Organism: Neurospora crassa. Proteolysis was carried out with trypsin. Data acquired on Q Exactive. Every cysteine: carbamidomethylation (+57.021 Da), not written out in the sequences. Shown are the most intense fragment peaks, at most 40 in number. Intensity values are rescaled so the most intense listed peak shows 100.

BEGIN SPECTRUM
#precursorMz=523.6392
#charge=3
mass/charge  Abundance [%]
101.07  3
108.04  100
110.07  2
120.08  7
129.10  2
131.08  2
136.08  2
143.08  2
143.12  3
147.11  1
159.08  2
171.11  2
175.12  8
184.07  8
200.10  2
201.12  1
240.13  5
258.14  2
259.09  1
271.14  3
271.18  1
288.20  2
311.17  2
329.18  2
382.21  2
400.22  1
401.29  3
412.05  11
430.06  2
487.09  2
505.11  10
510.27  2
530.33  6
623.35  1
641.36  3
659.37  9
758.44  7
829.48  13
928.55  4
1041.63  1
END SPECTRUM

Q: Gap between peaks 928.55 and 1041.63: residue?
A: Peak-to-peak difference 113.08; matches leucine or isoleucine (L/I), residue mass 113.08.

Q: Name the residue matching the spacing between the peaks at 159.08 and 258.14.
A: Here the gap is 99.06, a match for valine (V) with its residue mass of 99.07.

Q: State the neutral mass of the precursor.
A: M = (m/z − 1.00728) × 3 = 1567.896 Da.

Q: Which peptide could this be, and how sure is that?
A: ASVAAQIVAVEELIR
Posterior probability: 0.99

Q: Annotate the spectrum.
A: y1 = 175.12; y2 = 288.20; y3 = 401.29; y4 = 530.33; y5 = 659.37; y6 = 758.44; y7 = 829.48; y8 = 928.55; y9 = 1041.63; b2 = 159.08; b3 = 258.14; b4 = 329.18; b5 = 400.22; b7 = 641.36; y2-17 = 271.18; b3-18 = 240.13; b4-18 = 311.17; b5-18 = 382.21; b6-18 = 510.27; b7-18 = 623.35; a2 = 131.08; internal-AAQ = 271.14; Imm-Q = 101.07

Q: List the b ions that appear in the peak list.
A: b2, b3, b4, b5 and b7.

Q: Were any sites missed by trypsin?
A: It has none.

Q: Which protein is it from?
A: Acetylornithine deacetylase (NCU02227, Q7S4G6), residues 180 to 194.